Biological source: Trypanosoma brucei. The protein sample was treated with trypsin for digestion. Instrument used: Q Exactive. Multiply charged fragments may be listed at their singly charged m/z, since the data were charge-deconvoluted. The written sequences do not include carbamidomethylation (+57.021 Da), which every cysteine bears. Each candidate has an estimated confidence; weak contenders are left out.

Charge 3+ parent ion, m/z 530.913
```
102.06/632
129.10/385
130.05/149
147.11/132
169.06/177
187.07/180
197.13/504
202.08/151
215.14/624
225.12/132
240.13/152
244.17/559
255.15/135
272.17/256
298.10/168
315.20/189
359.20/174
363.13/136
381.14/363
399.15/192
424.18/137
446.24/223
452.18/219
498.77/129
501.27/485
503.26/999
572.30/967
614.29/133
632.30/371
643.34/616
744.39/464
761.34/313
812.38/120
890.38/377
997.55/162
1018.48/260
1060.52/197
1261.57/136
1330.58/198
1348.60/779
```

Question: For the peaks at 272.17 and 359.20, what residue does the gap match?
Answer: The match is serine (S): gap 87.03, residue mass 87.03.

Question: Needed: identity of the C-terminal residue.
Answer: R, that is, arginine.

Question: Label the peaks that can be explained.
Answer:
272.17 y2 +PR
359.20 y3 +S
446.24 y4 +S
503.26 y5 +G
632.30 y6 +E
761.34 y7 +E
890.38 y8 +E
1018.48 y9 +K
1261.57 y11 +NE
1348.60 y12 +S
255.15 y2-NH3
614.29 y6-H2O
1330.58 y12-H2O
225.12 b2-H2O
812.38 b7-H2O
102.06 a1
215.14 a2
169.06 int. EG-H2O
187.07 int. EG
202.08 int. SN

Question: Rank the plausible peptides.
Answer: ELSNEKEEEGSSPR
Probability: 0.99

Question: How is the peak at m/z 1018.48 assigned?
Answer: The ion y9 gives the peak at m/z 1018.48; it corresponds to the last 9 residues (KEEEGSSPR), charge 1+.

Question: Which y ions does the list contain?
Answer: y2, y3, y4, y5, y6, y7, y8, y9, y11 and y12.

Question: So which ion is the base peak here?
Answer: Peak m/z 503.26 -> y5: the last 5 residues (GSSPR), charge 1+.

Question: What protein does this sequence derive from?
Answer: C2 domain-containing protein (Tb07.28B13.500, Q57WH0), residues 585 to 598.